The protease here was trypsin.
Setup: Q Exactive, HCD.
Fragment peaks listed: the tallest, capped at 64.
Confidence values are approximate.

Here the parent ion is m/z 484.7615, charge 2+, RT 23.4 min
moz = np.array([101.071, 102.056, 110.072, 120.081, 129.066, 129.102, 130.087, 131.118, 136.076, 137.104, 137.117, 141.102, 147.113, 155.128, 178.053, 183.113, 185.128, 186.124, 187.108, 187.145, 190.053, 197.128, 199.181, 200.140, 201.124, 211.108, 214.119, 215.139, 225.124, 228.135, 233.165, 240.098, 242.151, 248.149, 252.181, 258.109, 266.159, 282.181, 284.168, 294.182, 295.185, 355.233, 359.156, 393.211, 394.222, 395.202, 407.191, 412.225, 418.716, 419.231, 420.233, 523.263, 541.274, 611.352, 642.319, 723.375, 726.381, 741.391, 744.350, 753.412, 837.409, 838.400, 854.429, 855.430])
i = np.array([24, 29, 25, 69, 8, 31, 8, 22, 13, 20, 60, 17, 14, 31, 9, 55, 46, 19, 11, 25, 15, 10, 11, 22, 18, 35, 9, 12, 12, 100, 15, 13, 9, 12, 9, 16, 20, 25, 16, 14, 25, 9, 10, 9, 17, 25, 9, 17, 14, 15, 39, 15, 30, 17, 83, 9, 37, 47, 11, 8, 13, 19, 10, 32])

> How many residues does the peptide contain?
The peptide has 8 residues.

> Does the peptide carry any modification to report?
The answer is yes: a heavy SILAC label on K8.

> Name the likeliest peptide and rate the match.
LNVTEQEK(+8) - 0.99

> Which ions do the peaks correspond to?
mz,ion
101.071,immonium Q
102.056,immonium E
137.117,y1-H2O
155.128,y1
200.140,a2
211.108,b2-NH3
228.135,b2
266.159,y2-H2O
284.168,y2
359.156,int. TEQ
394.222,y3-H2O
395.202,y3-NH3
412.225,y3
523.263,y4-H2O
541.274,y4
642.319,y5
723.375,y6-H2O
741.391,y6
837.409,y7-H2O
838.400,y7-NH3
855.430,y7

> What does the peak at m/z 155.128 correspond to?
m/z 155.128: y1, the last residue (K), charge 1+.

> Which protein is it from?
Alpha-enolase (ENO1, P06733, Homo sapiens), residues 82 to 89.